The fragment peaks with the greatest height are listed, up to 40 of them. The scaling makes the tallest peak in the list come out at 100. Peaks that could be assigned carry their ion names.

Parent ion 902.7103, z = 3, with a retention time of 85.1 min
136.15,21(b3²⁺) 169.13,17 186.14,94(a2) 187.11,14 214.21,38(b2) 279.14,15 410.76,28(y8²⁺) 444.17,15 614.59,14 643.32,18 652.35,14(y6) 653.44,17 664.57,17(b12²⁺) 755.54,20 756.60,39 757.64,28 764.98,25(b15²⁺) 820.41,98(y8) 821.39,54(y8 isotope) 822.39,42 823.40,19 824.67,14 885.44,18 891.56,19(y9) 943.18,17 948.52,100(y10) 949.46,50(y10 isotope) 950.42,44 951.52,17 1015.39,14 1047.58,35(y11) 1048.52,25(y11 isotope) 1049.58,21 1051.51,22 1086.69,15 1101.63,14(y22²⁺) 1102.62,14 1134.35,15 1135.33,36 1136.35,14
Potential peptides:
- NVGSFDNNDENVGSGMVGAPACGDVMK and a sodium ion in place of a proton (+21.982 Da), position not fixed by the fragments [low]

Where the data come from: The peptides come from proteins digested with trypsin. The fragmentation method was HCD, and the measurements were made on Orbitrap Fusion. The fragment scans are low resolution (about ±0.5 m/z).